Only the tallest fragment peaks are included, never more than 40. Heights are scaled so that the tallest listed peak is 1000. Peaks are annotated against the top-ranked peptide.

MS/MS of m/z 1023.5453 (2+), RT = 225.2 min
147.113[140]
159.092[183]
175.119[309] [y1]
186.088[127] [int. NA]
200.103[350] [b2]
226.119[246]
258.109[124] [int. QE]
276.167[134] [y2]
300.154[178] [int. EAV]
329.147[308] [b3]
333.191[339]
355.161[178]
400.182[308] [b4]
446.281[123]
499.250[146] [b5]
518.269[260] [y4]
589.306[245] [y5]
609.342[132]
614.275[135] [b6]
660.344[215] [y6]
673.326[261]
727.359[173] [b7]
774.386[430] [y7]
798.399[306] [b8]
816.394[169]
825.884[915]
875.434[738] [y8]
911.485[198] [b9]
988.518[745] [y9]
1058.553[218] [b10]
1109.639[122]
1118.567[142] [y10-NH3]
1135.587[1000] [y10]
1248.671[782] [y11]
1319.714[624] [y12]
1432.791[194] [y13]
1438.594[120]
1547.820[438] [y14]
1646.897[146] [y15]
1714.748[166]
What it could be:
1. AQEAVDLALFLTNAANQTR	high
Modifications: none | Elemental formula: C88H144N26O30 | Monoisotopic mass: 2045.0542 Da | Cleavages seen: 16 of 18 | Order not fixed by the main ion series: A1-Q2, N16-Q17

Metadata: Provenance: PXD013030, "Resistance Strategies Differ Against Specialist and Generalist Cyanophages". Enzyme used for proteolysis: trypsin. The instrument in this experiment was Q Exactive; ions were fragmented by HCD.